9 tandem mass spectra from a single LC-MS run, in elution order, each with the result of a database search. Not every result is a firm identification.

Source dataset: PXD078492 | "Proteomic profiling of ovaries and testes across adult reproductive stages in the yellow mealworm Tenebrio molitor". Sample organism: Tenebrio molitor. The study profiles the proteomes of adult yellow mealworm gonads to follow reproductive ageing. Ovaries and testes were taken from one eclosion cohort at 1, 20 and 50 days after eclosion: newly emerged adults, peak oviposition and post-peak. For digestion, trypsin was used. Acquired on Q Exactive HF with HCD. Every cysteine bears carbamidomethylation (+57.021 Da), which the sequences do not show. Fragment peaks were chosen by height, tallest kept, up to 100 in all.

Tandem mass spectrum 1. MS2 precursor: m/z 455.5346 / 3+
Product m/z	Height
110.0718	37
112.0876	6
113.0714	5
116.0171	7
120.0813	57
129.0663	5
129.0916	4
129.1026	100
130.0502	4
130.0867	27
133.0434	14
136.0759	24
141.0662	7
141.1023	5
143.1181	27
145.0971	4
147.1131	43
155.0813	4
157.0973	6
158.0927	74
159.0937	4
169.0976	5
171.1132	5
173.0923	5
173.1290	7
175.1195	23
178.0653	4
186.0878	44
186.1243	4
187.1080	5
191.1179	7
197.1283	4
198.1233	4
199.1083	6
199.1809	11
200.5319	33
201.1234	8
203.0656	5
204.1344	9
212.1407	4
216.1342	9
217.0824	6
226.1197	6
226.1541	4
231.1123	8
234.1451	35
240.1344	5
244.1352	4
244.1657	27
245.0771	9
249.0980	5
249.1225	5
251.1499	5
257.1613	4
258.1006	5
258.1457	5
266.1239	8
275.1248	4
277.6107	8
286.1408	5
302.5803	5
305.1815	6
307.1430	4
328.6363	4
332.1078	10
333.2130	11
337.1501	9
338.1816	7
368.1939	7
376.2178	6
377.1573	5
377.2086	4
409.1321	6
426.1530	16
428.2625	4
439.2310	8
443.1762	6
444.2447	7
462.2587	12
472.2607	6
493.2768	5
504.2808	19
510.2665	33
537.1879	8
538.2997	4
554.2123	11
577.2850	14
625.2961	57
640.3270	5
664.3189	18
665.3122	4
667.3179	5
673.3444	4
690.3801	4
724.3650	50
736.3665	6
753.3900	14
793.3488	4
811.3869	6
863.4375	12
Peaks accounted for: no ion series assigned
Top candidate: not identified
Measured neutral mass: 1363.582 Da

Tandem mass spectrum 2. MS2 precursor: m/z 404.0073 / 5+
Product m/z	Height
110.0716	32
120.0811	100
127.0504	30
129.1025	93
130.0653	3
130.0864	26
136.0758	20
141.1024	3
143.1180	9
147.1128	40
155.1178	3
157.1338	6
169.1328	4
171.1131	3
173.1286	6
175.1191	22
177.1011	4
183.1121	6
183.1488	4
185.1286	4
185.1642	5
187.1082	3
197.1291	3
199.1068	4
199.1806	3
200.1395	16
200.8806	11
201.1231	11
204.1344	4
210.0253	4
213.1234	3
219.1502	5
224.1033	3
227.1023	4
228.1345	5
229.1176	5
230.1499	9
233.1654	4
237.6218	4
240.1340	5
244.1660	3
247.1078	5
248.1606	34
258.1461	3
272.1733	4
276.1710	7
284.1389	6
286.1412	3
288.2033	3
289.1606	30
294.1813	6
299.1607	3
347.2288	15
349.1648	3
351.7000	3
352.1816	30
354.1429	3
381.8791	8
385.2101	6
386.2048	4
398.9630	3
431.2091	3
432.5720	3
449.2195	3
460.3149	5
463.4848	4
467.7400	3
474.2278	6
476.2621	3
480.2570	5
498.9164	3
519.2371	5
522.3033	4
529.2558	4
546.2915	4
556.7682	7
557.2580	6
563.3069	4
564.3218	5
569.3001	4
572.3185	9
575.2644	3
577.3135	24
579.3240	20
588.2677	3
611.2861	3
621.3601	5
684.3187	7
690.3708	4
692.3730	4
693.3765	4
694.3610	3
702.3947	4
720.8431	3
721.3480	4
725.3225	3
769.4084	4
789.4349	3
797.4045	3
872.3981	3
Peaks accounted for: no ion series assigned
Top candidate: no reliable match
Measured neutral mass: 2015.000 Da

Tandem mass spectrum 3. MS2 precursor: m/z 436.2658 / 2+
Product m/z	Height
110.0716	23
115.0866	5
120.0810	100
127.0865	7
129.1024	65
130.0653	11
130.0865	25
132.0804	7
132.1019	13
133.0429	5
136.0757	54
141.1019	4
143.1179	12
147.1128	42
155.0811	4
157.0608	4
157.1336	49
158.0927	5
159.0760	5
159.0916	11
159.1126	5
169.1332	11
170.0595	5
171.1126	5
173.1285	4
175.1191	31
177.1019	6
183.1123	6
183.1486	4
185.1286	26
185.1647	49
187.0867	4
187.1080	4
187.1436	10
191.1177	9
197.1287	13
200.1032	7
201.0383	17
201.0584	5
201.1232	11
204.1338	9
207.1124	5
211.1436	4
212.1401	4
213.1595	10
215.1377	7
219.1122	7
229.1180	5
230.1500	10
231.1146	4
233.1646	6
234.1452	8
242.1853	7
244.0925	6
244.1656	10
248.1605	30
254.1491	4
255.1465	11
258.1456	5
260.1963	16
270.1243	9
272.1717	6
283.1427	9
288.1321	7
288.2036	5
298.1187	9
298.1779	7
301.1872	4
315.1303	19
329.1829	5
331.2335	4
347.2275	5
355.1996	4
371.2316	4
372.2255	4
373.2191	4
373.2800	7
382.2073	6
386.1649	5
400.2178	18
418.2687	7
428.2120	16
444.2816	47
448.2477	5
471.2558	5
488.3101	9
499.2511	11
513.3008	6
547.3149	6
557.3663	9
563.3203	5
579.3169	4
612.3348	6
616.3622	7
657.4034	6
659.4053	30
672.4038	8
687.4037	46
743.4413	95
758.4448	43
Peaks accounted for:
147.1128 → y1
260.1963 → y2
373.2800 → y3
488.3101 → y4
616.3622 → y5
687.4037 → y6
758.4448 → y7
185.1286 → b2
499.2511 → b5
612.3348 → b6
129.1024 → y1-H2O
130.0865 → y1-NH3
242.1853 → y2-H2O
157.1336 → a2
471.2558 → a5
315.1303 → internal AQD
386.1649 → internal AAQD
428.2120 → internal AQDL
Top candidate: LAAQDLIK
Confidence in the match: 0.98
Matched intensity: 30%; Protein's organism: Tenebrio molitor; Measured neutral mass: 870.517 Da

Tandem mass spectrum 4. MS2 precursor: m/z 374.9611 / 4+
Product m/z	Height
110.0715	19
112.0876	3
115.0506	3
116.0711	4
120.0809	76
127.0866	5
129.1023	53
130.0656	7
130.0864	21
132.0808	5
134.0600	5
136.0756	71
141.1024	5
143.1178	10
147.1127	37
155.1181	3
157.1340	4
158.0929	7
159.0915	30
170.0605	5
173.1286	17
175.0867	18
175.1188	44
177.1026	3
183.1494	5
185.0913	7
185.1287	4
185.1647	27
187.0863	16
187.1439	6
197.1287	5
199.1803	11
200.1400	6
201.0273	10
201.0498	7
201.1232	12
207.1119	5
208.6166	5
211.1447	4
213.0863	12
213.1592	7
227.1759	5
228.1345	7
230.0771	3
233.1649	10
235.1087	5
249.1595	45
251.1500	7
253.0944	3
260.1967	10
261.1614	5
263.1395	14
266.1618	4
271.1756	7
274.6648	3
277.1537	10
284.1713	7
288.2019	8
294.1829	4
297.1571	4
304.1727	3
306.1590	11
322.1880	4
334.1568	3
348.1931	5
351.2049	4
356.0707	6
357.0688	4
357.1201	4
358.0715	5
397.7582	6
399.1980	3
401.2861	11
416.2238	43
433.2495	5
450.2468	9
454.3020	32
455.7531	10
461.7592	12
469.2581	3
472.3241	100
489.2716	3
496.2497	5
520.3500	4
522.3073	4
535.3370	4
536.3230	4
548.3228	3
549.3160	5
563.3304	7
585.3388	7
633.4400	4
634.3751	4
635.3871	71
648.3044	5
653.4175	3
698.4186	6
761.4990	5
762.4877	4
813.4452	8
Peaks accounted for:
147.1127 → y1
653.4175 → y5
433.2495 → y7²⁺
461.7592 → y8²⁺
115.0506 → b2
228.1345 → b3
129.1023 → y1-H2O
130.0864 → y1-NH3
200.1400 → a3
110.0715 → immonium H
120.0809 → immonium F
Top candidate: GGLFSLGPDHQLKK
Confidence in the match: 0.65
Measured neutral mass: 1495.815 Da

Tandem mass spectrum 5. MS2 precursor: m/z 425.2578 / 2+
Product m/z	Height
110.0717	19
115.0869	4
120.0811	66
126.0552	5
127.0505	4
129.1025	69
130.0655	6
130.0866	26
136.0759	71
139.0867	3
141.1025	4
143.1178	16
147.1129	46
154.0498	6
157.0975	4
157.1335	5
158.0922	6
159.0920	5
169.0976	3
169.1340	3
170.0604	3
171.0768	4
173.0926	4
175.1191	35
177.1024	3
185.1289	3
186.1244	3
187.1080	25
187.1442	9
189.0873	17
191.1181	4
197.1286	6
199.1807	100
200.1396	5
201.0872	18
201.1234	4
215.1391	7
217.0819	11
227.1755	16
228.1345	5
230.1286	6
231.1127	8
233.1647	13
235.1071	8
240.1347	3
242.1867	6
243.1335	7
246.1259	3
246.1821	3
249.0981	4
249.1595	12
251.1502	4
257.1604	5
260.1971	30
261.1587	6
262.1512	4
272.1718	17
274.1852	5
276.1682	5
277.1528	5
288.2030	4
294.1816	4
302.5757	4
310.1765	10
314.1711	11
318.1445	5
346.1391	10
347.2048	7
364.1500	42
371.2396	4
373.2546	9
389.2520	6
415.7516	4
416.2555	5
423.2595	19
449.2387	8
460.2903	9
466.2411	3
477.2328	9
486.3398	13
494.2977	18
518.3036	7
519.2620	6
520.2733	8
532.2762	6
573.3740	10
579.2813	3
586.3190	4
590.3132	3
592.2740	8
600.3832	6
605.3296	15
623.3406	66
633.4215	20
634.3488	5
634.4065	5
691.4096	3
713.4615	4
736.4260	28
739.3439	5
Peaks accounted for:
147.1129 → y1
260.1971 → y2
494.2977 → y4
623.3406 → y5
736.4260 → y6
227.1755 → b2
590.3132 → b5
129.1025 → y1-H2O
130.0866 → y1-NH3
242.1867 → y2-H2O
605.3296 → y5-H2O
199.1807 → a2
416.2555 → prec-H2O²⁺
346.1391 → internal EFS-H2O
364.1500 → internal EFS
477.2328 → internal IEFS
120.0811 → immonium F
Top candidate: IIEFSLK
Confidence in the match: 0.45
Also possible: ILAEYLK [0.20]
More than one peptide fits the precursor and some of the fragments.
Measured neutral mass: 848.501 Da

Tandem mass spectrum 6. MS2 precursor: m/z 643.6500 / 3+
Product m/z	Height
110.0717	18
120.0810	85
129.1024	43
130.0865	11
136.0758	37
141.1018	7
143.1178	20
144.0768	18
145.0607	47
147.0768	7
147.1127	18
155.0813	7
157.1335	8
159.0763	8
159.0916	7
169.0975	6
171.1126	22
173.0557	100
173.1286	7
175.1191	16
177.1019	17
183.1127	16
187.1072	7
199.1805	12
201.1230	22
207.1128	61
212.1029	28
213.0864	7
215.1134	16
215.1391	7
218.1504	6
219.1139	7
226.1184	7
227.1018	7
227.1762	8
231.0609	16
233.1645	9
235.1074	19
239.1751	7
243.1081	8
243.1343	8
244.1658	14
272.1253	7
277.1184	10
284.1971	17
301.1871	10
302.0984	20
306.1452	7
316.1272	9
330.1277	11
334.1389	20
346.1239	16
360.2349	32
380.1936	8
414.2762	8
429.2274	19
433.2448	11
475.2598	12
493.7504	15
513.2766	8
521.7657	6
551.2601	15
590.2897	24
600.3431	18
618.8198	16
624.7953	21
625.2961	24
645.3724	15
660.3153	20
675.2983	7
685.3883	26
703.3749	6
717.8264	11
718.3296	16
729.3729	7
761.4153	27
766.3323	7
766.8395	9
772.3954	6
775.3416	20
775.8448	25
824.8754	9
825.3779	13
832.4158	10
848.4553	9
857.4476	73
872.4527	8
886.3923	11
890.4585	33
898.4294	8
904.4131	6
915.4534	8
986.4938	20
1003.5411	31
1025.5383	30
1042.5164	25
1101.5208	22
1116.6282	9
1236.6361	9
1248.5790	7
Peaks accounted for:
147.1127 → y1
244.1658 → y2
645.3724 → y6
857.4476 → y8
429.2274 → y8²⁺
1025.5383 → y10
513.2766 → y10²⁺
1236.6361 → y12
618.8198 → y12²⁺
235.1074 → b2
904.4131 → b8
129.1024 → y1-H2O
130.0865 → y1-NH3
675.2983 → b6-H2O
886.3923 → b8-H2O
207.1128 → a2
346.1239 → internal TED
380.1936 → internal PNPA
120.0810 → immonium F
Top candidate: SFTEDLPNPAPDTSGRPK
Confidence in the match: 0.90
Matched intensity: 27%; Protein's organism: Tenebrio molitor; Measured neutral mass: 1927.928 Da

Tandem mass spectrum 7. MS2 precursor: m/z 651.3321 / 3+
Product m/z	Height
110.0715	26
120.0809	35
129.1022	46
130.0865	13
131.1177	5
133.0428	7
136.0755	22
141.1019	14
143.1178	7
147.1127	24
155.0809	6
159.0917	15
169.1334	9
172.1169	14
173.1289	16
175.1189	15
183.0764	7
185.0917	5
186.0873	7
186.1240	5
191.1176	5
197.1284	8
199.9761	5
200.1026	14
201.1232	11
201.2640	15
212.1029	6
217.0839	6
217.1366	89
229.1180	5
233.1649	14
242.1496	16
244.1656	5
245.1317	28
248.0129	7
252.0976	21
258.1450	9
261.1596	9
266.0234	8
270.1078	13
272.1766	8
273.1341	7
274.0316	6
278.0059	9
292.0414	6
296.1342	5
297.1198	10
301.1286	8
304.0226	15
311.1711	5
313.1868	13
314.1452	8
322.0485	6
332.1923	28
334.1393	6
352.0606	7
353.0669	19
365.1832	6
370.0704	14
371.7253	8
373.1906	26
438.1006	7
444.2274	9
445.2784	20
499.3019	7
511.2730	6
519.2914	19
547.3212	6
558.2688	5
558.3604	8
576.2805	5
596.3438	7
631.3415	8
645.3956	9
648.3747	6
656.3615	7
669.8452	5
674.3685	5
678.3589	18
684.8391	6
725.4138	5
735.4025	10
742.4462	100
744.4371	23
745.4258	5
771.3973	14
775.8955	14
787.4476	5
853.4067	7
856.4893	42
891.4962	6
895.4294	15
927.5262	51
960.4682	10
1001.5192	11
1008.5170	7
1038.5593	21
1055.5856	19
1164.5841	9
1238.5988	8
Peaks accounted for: no ion series assigned
Top candidate: unknown
Measured neutral mass: 1950.974 Da
Several fragments fit a peptide of similar m/z: MLQANPSLLGQK (2+), giving y1 147.1127, b2 245.1317, y3 332.1923, b3 373.1906, b4 444.2274, y4 445.2784, b5 558.2688, y5 558.3604, y6 645.3956, y7 742.4462, y8 856.4893, y9 927.5262, y10 1055.5856

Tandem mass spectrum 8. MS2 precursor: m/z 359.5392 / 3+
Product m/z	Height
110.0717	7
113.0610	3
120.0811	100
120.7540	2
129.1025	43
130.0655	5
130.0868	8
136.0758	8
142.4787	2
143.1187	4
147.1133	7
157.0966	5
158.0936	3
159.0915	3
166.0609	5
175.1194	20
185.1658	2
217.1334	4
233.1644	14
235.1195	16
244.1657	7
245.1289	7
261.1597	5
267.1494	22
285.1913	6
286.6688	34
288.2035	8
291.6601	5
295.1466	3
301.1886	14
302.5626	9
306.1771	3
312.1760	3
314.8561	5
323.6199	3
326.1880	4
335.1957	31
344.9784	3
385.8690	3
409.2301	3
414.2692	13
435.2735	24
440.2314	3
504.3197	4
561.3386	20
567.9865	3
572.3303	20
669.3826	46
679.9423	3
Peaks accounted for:
175.1194 → y1
288.2035 → y2
435.2735 → y3
572.3303 → y4
286.6688 → y4²⁺
669.3826 → y5
335.1957 → y5²⁺
261.1597 → b2
158.0936 → y1-NH3
233.1644 → a2
217.1334 → internal FP-CO
235.1195 → internal PH
245.1289 → internal FP
267.1494 → internal FF-CO
295.1466 → internal FF
110.0717 → immonium H
120.0811 → immonium F
Top candidate: IFFPHFLR
Confidence in the match: 0.98
Matched intensity: 63%; Protein's organism: Tenebrio molitor; Measured neutral mass: 1075.596 Da

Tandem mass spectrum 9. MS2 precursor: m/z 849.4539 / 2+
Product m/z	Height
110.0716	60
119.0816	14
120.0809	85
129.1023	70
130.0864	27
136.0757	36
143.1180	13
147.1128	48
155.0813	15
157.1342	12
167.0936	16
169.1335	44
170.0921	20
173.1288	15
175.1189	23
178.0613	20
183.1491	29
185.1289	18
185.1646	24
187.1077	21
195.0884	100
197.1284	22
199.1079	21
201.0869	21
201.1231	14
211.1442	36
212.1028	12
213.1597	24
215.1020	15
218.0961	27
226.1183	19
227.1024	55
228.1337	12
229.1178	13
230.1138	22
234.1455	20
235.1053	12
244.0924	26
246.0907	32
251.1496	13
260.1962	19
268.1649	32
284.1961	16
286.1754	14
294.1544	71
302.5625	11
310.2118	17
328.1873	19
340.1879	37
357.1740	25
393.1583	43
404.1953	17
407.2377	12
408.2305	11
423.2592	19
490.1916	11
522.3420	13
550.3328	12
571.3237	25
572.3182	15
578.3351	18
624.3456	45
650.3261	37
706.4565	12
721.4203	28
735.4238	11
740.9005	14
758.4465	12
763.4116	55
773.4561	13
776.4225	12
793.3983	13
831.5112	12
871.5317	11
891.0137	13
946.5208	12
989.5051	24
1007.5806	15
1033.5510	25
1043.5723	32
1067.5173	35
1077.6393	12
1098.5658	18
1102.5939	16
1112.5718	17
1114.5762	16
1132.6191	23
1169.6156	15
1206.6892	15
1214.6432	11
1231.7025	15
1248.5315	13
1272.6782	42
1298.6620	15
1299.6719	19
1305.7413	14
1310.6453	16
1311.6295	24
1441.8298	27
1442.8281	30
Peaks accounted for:
147.1128 → y1
260.1962 → y2
721.4203 → y6
1077.6393 → y9
1206.6892 → y10
1305.7413 → y11
246.0907 → b2
393.1583 → b3
129.1023 → y1-H2O
130.0864 → y1-NH3
831.5112 → y7-H2O
218.0961 → a2
120.0809 → immonium F
Top candidate: NMFVELDKFTVNLK
Confidence in the match: 0.75
Measured neutral mass: 1696.893 Da